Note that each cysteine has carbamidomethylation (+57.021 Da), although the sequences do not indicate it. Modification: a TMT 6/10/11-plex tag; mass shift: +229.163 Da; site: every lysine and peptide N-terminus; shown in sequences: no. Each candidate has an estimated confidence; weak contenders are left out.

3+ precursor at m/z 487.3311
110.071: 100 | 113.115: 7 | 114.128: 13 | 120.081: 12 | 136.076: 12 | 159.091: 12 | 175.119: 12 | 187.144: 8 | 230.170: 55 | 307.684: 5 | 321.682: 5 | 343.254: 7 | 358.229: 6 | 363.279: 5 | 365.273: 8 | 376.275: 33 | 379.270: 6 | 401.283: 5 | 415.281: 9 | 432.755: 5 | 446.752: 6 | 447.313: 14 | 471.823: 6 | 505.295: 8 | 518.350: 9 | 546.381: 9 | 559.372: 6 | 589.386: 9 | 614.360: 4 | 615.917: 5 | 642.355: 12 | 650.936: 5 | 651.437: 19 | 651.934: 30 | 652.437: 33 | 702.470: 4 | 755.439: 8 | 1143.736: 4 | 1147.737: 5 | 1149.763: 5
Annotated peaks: y1 +K at 376.275 | y2 +A at 447.313 | y3 +A at 518.350 | y6++ +KEI at 559.372 | b1 +I at 343.254 | b3++ +KE at 415.281 | b4++ +I at 471.823 | whole tag at 230.170
Potential peptides:
1. IKEIAAK	99%
Modified residues: only the fixed ones
Matched intensity: 26%
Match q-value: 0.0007
Precursor neutral mass: 1458.971 Da
Order not shown by the fragments: K2-E3

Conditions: Sample organism: Mus musculus. Protein cleavage by trypsin. Fragmentation: HCD; instrument: Orbitrap Exploris 240.